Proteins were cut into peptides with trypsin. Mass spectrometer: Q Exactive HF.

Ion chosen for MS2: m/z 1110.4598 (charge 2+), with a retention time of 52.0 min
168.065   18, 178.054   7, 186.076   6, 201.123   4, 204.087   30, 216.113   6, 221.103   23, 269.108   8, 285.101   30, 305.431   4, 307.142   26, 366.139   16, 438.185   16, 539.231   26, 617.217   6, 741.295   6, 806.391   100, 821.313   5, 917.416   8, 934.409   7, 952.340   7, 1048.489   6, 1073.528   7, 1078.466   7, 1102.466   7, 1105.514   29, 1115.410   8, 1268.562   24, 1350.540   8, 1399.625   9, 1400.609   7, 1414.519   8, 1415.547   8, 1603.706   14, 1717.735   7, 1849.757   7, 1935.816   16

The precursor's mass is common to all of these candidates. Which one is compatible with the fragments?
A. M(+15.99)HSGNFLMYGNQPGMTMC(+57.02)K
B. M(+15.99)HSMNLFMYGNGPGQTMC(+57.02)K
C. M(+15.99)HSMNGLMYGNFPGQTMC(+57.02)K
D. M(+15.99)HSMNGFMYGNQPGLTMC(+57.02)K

Option: D; peptide: M(+15.99)HSMNGFMYGNQPGLTMC(+57.02)K. How many b and y ions match? 6 for A, 8 for B, 8 for C and 17 for D.

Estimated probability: 0.95
Fragment assignments:
221.103: b2-CH4SO
285.101: b2
307.142: y2
438.185: y3
539.231: y4
617.217: b5
806.391: y7
821.313: b7
917.416: y8-NH3
952.340: b8
1048.489: y9
1078.466: prec-CH4SO++
1105.514: y10
1115.410: b9
1268.562: y11
1350.540: b12-CH4SO
1399.625: y12
1414.519: b12
1603.706: y14
1717.735: y15
1935.816: y17